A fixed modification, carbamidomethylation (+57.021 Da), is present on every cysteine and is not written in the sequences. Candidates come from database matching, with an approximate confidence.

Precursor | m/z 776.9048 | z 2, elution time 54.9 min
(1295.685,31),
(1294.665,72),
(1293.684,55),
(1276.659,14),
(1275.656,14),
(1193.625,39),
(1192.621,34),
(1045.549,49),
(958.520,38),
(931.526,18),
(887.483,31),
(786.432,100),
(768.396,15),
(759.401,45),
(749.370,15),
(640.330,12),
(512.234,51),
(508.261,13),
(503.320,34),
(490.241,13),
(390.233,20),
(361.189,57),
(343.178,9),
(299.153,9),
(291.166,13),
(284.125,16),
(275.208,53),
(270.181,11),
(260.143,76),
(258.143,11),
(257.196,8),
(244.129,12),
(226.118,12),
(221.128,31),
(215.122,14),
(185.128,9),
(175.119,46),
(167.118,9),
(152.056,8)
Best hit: MKTFSATPADIDKK (prob. 0.99)
Calculated mass: 1551.7967 Da | Precursor mass error: -1.1 ppm | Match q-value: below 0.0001 | Neutral mass: 1551.795 Da
Explained peaks: 244.13 is int. DK; 257.20 is y2-H2O; 260.14 is b2; 275.21 is y2; 284.13 is int. PAD; 343.18 is b3-H2O; 361.19 is b3; 390.23 is y3; 490.24 is b4-H2O; 503.32 is y4; 508.26 is b4; 512.23 is int. PADID; 640.33 is int. PADIDK; 749.37 is b7-H2O; 768.40 is precursor-NH3^2+; 786.43 is y7; 887.48 is y8; 958.52 is y9; 1045.55 is y10; 1192.62 is y11; 1193.63 is y11 M+1; 1275.66 is y12-H2O; 1276.66 is y12-NH3; 1293.68 is y12

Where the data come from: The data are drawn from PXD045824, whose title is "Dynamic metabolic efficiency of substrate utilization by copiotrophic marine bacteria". Species listed for the study: Alteromonas macleodii and Ruegeria pomeroyi DSS-3. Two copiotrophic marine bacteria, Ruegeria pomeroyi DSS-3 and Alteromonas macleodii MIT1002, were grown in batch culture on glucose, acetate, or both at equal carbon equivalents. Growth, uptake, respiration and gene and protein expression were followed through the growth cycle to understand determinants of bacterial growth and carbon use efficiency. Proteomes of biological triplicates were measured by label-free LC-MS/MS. Sample details: strain: DSS-3; material: cells; medium: acetate. Digestion enzyme: trypsin. Mass spectrometer: Orbitrap Fusion.